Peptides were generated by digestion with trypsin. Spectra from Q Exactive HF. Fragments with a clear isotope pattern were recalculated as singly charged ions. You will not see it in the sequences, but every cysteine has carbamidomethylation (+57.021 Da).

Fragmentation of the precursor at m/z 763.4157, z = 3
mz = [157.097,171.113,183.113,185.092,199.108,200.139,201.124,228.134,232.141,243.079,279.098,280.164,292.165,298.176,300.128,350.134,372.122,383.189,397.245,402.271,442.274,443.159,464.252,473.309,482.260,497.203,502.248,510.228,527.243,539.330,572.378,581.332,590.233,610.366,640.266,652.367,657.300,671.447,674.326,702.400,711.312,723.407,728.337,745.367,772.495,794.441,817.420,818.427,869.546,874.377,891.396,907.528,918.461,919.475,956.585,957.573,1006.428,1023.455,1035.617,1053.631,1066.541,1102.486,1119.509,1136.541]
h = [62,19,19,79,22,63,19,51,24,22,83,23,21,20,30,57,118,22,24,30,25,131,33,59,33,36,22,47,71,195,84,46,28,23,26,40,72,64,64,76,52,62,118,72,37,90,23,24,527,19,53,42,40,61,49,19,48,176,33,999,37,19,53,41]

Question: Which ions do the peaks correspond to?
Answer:
- y11, 1053.631
- y9, 869.546
- b9, 1023.455
- b7-NH3, 728.337
- y6, 572.378
- internal YD, 279.098
- internal PS, 185.092
- b6-NH3, 657.300
- b7, 745.367
- y7, 671.447
- b6, 674.326
- a2, 200.139
- internal PS-CO, 157.097
- y5, 473.309
- internal AYD, 350.134
- b10-NH3, 1119.509
- b8-NH3, 891.396
- b2, 228.134
- y10, 956.585
- b9-NH3, 1006.428
- b5-NH3, 510.228
- internal PSPTVV, 581.332
- b10, 1136.541
- y8, 772.495
- internal FAYD, 497.203
- y11-H2O, 1035.617
- internal PSPTV, 482.260
- internal NNA, 300.128
- y4, 402.271
- internal LVPS, 397.245
- internal PTV-H2O, 280.164
- internal PT, 199.108
- internal PTV, 298.176
- internal TV-H2O, 183.113
- internal TV, 201.124
- internal VA, 171.113

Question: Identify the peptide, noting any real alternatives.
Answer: NLNNAFAYDLVPSPTVVAAALK
Est. probability: 99%

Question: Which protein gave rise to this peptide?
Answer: Cytochrome c oxidase subunit 6, mitochondrial (BJF96_g1399, A0A2J8DD47), residues 82 to 103.